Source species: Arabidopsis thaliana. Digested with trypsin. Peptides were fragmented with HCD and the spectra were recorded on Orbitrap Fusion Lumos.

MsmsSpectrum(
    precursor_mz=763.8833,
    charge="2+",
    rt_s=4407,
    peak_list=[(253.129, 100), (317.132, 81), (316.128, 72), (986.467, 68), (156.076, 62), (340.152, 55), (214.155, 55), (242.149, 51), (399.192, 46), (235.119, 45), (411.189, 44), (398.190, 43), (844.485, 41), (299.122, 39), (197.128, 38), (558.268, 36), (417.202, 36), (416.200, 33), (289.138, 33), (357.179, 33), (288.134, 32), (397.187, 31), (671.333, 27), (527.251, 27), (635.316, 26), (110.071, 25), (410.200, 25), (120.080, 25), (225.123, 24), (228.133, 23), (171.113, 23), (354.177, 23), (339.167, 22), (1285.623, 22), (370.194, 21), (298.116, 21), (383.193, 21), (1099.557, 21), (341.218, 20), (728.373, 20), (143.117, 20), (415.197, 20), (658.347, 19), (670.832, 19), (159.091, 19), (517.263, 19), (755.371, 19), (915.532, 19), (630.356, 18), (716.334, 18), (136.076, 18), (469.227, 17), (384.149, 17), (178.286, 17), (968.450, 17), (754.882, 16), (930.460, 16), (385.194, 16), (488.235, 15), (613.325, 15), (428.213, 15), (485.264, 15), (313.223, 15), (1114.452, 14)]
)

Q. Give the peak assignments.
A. {"y1 +H": 156.076, "y2 +P": 253.129, "y3 +T": 354.177, "y5 +GF": 558.268, "y11": 986.467, "y12 +L": 1099.557, "y14 +DA": 1285.623, "b2 +QL": 242.149, "b3 +D": 357.179, "b4 +A": 428.213, "y2-H2O": 235.119, "y11-H2O": 968.450, "b2-NH3": 225.123, "b3-H2O": 339.167, "b3-NH3": 340.152, "b4-H2O": 410.200, "b4-NH3": 411.189, "a2": 214.155, "p-H2O++": 754.882, "p-NH3++": 755.371, "internal LGG": 228.133, "immonium H": 110.071, "immonium F": 120.080}

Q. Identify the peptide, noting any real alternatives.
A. QLDALGGTGGVGFTPH, 0.99